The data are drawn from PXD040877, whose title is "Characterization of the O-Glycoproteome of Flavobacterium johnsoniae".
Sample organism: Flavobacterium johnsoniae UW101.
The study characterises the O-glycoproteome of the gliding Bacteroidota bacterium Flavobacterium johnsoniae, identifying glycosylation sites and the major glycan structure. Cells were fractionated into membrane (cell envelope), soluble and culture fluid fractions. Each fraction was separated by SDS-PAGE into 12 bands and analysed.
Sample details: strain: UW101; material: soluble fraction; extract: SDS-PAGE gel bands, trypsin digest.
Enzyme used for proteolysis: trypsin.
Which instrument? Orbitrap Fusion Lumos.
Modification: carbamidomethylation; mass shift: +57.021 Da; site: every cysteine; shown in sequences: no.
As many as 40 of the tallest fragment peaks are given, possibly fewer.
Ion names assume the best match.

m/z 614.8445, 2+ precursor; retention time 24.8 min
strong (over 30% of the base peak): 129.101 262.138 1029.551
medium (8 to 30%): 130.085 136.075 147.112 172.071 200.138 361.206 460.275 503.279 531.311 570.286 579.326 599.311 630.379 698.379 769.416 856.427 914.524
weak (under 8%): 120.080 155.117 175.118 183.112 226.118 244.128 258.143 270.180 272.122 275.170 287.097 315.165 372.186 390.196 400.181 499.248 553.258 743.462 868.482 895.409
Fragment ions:
129.10  y1-H2O
130.09  y1-NH3
147.11  y1
172.07  internal-GN
183.11  b2-NH3
200.14  b2
244.13  y2-H2O
262.14  y2
270.18  internal-VAV
287.10  internal-N[Deamidated]GN
315.17  b3
361.21  y3
372.19  b4
400.18  internal-N[Deamidated]GNI
460.28  y4
531.31  y5
579.33  y11++
599.31  b6
630.38  y6
698.38  b7
743.46  y7
769.42  b8
868.48  b9
914.52  y9
1029.55  y10
Peptide matches:
* AKN[Deamidated]GNIVAVVDK - 99%
Modifications: deamidation on N3 | Formula: C53H93N15O18 | Calculated mass: 1227.6823 Da | Error: -6.4 ppm | Matched intensity: 79% | Backbone bonds with an ion: 11 of 11 | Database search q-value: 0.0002 | Organism: Flavobacterium johnsoniae | Neutral mass: 1227.674 Da | Residues whose order the peaks leave open: none